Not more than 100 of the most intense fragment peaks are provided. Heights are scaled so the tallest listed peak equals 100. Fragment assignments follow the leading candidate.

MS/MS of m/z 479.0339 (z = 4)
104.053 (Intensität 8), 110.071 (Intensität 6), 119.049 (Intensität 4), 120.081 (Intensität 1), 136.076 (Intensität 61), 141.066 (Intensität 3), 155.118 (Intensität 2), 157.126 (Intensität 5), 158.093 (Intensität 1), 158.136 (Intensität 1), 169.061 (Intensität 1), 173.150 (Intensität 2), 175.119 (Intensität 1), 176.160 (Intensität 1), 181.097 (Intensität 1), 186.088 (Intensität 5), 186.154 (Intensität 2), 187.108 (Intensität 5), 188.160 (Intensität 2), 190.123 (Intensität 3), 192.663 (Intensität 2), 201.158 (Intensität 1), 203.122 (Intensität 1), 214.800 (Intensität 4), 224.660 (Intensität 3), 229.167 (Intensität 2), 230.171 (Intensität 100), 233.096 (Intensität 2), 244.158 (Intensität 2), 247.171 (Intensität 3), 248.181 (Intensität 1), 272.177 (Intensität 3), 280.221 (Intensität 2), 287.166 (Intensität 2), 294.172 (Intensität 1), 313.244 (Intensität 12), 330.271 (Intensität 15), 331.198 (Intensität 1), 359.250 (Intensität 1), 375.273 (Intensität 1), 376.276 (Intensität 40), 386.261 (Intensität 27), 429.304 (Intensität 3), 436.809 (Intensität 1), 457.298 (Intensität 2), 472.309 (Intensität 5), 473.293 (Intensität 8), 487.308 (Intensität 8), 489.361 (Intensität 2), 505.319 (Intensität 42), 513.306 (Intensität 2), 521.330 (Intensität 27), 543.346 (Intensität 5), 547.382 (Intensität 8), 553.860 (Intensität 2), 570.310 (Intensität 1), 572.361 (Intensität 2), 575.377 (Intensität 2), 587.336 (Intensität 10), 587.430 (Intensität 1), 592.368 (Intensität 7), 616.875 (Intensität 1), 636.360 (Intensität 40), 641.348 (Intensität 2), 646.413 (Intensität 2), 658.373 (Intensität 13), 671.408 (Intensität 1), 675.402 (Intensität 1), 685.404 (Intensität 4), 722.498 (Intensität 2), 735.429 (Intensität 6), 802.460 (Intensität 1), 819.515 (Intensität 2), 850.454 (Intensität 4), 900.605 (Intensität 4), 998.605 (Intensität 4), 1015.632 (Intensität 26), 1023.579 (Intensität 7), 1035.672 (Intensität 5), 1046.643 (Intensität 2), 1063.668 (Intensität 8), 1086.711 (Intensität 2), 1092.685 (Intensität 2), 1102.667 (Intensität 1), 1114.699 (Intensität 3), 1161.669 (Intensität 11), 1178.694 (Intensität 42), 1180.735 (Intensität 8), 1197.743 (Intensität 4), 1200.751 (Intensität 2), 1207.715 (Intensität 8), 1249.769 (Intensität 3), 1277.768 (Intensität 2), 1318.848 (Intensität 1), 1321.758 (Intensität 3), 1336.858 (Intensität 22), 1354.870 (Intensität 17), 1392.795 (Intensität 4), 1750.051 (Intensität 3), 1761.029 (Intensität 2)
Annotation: 376.276: y1 +K[TMT6plex] | 505.319: y2 +E | 636.360: y3 +M | 735.429: y4 +V | 850.454: y5 +D | 1207.715: y6 +K[TMT6plex] | 1321.758: y7 +N | 1392.795: y8 +A | 1750.051: y9 +K[TMT6plex] | 521.330: b2 +YK[TMT6plex] | 592.368: b3 +A | 1063.668: b5 +NK[TMT6plex] | 1178.694: b6 +D | 1277.768: b7 +V | 359.250: y1-NH3 | 487.308: y2-H2O | 244.158: y2-H2O^2 | 1046.643: b5-NH3 | 1161.669: b6-NH3 | 1035.672: a5 | 1249.769: a7 | 158.093: int. AN-CO | 186.088: int. AN | 429.304: int. K[TMT6plex]A | 472.309: int. NK[TMT6plex] | 473.293: int. K[TMT6plex]D | 543.346: int. K[TMT6plex]AN | 572.361: int. K[TMT6plex]DV | 587.336: int. NK[TMT6plex]D | 658.373: int. ANK[TMT6plex]D | 900.605: int. K[TMT6plex]ANK[TMT6plex] | 104.053: imm(M) | 136.076: imm(Y) | 230.171: cleaved tag
Leading candidate: YK[TMT6plex]ANK[TMT6plex]DVMEK[TMT6plex] 0.99
Chemical formula: C77[13C]12H148N17[15N]3O23S
Cleavages seen: 9 of 9
From protein: Hepatoma-derived growth factor-related protein 2 (HDGFL2, Q7Z4V5)
Order not fixed by the main ion series: none

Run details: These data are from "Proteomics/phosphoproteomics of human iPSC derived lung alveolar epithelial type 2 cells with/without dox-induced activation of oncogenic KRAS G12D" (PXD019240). Sample: Homo sapiens. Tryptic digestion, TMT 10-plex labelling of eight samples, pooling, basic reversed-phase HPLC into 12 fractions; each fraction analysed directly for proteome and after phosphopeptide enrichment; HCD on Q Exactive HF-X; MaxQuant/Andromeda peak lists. Conditions of this sample: strain: iPSC line with NKX2-1 GFP and SFTPC tdTomato reporters; material: iPSC-derived alveolar epithelial type 2 cells; genotype: doxycycline-inducible KRAS G12D in AAVS1; extract: whole proteome; tmt mix: doxycycline vs vehicle. Proteolysis: trypsin. Instrument used: Q Exactive HF-X. Fragments with a clear isotope pattern were recalculated as singly charged ions.